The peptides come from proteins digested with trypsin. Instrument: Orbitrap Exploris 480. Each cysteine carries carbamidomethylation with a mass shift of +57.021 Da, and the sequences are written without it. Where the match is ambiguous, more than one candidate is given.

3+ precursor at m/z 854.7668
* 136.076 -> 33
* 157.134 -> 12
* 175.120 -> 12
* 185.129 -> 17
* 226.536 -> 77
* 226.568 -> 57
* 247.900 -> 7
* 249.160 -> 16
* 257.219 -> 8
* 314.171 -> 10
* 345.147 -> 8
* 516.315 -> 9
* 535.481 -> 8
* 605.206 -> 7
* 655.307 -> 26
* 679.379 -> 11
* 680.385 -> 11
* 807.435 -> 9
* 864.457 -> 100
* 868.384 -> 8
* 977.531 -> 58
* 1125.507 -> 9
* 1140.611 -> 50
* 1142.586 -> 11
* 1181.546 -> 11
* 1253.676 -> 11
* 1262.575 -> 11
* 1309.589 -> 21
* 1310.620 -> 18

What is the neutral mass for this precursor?
Neutral mass = 3 × (m/z − 1.00728) = 2561.279 Da.

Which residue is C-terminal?
Arginine [R].

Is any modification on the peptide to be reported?
No, there is none to report.

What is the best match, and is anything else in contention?
IAEQSPHTTSEQIYIGQYLVER [0.99]

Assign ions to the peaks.
immonium Y (136.076); a2+ (157.134); y1+ (175.120); b2+ (185.129); b3+ (314.171); y4+ (516.315); b12++ (655.307); y5+ (679.379); y6+ (807.435); y7+ (864.457); y8+ (977.531); y9+ (1140.611); b11+ (1181.546); y10+ (1253.676); b12+ (1309.589)